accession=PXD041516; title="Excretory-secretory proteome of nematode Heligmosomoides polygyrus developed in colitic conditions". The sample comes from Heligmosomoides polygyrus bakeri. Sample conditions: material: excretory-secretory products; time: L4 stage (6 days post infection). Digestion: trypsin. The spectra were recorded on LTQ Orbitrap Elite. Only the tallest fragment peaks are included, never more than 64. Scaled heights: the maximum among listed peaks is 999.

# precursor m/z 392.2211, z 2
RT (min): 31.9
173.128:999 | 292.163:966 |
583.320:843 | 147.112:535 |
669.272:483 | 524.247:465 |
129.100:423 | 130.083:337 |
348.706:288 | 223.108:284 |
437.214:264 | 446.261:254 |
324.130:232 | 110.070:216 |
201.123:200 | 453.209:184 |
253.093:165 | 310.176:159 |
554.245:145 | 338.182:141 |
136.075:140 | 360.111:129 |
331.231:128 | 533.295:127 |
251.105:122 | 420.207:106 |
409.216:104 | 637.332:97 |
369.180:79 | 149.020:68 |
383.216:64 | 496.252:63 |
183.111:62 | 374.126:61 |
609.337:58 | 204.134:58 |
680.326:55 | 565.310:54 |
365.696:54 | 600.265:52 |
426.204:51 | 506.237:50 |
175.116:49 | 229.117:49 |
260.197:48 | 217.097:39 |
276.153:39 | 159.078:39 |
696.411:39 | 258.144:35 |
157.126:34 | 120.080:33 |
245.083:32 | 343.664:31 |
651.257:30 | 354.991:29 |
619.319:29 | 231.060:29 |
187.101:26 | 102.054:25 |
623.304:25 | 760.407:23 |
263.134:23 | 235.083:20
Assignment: SLHDAIK, 99%
PTMs: none; Precursor error: -1.3 ppm; Matched intensity: 63%; Measured neutral mass: 782.428 Da
Ions assigned: 110.070 H immonium | 147.112 y1 | 173.128 a2 | 183.111 b2-H2O | 201.123 b2 | 253.093 internal HD | 260.197 y2 | 292.163 y5^2 | 324.130 internal HDA | 331.231 y3 | 338.182 b3 | 348.706 y6^2 | 383.216 p-H2O^2 | 437.214 internal LHDA | 446.261 y4 | 453.209 b4 | 496.252 a5 | 506.237 b5-H2O | 524.247 b5 | 565.310 y5-H2O | 583.320 y5 | 609.337 a6 | 619.319 b6-H2O | 637.332 b6